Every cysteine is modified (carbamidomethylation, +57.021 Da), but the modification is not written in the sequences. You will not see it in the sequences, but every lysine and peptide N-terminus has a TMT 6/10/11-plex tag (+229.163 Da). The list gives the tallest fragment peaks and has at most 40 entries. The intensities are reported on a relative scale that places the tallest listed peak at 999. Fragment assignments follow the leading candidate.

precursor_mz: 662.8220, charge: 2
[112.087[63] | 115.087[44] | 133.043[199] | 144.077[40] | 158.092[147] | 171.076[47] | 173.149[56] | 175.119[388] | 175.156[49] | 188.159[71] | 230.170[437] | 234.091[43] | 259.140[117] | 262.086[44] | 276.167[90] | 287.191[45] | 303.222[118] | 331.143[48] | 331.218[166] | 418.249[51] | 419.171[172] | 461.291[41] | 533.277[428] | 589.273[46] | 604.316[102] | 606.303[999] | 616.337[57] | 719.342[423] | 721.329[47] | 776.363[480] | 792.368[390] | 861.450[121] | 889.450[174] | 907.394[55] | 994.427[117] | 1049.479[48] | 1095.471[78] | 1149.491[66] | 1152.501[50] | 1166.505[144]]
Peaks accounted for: 175.119 is y1, 276.167 is y2, 606.303 is y5, 721.329 is y6, 792.368 is y7, 907.394 is y8, 994.427 is y9, 331.218 is b1, 418.249 is b2, 533.277 is b3, 604.316 is b4, 719.342 is b5, 776.363 is b6, 889.450 is b7, 1049.479 is b8, 158.092 is y1-NH3, 259.140 is y2-NH3, 419.171 is y3-NH3, 589.273 is y5-NH3, 303.222 is a1, 861.450 is a7, 234.091 is CT-CO internal, 262.086 is CT internal, 331.143 is GLC internal, 112.087 is immonium R-NH3, 133.043 is immonium C(cam), 230.170 is tag ion
Suggested sequence: TSDADGLCTR (prob. 99%)
Modifications: only the fixed ones
Elemental formula: C49[13C]4H90N15[15N]O21S
Theoretical neutral mass: 1323.6292 Da
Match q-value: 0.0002
Protein's organism: Homo sapiens
Observed mass: 1323.629 Da
Order taken from the database: none

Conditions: Sample species: Homo sapiens. The sample was digested using trypsin.